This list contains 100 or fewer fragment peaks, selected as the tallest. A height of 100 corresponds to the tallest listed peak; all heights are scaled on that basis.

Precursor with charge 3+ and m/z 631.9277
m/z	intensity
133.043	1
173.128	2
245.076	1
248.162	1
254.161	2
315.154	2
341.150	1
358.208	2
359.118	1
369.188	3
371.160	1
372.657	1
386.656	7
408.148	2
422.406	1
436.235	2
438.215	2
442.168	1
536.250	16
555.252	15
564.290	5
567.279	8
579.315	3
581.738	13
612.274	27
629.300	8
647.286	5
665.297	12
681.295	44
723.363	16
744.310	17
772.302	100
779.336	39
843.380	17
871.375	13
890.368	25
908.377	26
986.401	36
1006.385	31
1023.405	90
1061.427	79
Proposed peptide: RPDGEGC[Carbamidomethyl]VDENEC[Carbamidomethyl]QTK [0.99]
Modifications: carbamidomethylation on C7 and carbamidomethylation on C13 | Formula: C72H116N24O32S2 | Calculated monoisotopic mass: 1892.7629 Da | Precursor error: -0.9 ppm | Species: Homo sapiens | Order not fixed by the main ion series: R1-P2, G4-E5, C13-Q14, T15-K16
Assigned peaks: y(2) 248.162, y(4) 536.250, y(5) 665.297, y(6) 779.336, y(7) 908.377, y(8) 1023.405, b(2) 254.161, b(3) 369.188, b(5) 555.252, b(6) 612.274, b(7) 772.302, b(7)++ 386.656, b(8) 871.375, b(9) 986.401, y(3)-H2O 358.208, y(5)-H2O 647.286, y(7)-H2O 890.368, y(8)-NH3 1006.385, a(7) 744.310, a(8) 843.380, int. DE 245.076, int. DEN 359.118, imm. C(cam) 133.043

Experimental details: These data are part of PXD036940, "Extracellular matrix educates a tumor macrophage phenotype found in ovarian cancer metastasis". Sample origin: Homo sapiens. Sample details: clinical group: ovarian cancer metastasis; extract: ECM enrichment, urea solubilization, trypsin digest. Protein digestion was performed with trypsin. Measurements were performed with Q Exactive as the instrument.